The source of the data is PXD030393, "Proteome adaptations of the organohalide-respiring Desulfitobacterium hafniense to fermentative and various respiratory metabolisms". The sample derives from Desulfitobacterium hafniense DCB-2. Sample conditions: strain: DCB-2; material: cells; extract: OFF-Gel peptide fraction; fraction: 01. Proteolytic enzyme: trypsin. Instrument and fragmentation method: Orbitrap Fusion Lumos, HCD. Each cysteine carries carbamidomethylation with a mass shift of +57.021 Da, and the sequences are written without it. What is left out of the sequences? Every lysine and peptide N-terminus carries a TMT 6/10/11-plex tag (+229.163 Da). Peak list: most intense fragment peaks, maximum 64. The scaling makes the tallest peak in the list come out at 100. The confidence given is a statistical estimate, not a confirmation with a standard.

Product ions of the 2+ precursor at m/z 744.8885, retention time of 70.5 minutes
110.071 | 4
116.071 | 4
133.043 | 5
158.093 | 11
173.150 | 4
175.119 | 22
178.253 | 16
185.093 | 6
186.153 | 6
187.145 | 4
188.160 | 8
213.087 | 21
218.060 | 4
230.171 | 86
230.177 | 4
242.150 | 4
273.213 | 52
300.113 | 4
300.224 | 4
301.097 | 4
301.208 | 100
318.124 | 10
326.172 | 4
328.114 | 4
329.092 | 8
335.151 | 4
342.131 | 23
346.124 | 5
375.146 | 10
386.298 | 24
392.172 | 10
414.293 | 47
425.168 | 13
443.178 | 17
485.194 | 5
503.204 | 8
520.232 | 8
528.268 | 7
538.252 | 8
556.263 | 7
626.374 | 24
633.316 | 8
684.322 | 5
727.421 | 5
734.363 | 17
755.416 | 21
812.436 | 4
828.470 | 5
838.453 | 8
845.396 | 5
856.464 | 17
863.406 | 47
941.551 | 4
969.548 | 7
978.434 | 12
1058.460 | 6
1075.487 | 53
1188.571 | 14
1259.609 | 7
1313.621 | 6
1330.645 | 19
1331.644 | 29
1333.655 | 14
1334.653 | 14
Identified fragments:
| m/z | ion |
|---|---|
| 133.043 | C(cam) immonium |
| 158.093 | y1-NH3 |
| 175.119 | y1 |
| 185.093 | int(PD-CO) |
| 213.087 | int(PD) |
| 218.060 | int(GC) |
| 230.171 | intact tag |
| 242.150 | int(LQ) |
| 273.213 | a1 |
| 301.208 | b1 |
| 318.124 | y2-NH3 |
| 326.172 | int(LPD) |
| 328.114 | int(DET-H2O) |
| 335.151 | y2 |
| 342.131 | int(PDE) |
| 346.124 | int(DET) |
| 375.146 | y3-NH3 |
| 386.298 | a2 |
| 392.172 | y3 |
| 414.293 | b2 |
| 443.178 | int(PDET) |
| 503.204 | y4-NH3 |
| 520.232 | y4 |
| 538.252 | y9^2 |
| 556.263 | int(PDETL) |
| 626.374 | b4 |
| 633.316 | y5 |
| 684.322 | int(PDETLQ) |
| 727.421 | a5 |
| 734.363 | y6 |
| 755.416 | b5 |
| 828.470 | a6 |
| 838.453 | b6-H2O |
| 845.396 | y7-H2O |
| 856.464 | b6 |
| 863.406 | y7 |
| 941.551 | a7 |
| 969.548 | b7 |
| 978.434 | y8 |
| 1058.460 | y9-NH3 |
| 1075.487 | y9 |
| 1188.571 | y10 |
Candidates:
- ALPDETLQGCR (99%)
Formula: C59[13C]4H106N17[15N]O21S
Calculated monoisotopic mass: 1487.7605 Da
Share of listed intensity explained: 80%
Backbone bonds with an ion: 10 of 10
Source protein: 3-isopropylmalate dehydrogenase (leuB, Q24XT2)
Protein positions: 53-63
Species: Desulfitobacterium hafniense
Observed mass: 1487.762 Da
Order not shown by the fragments: none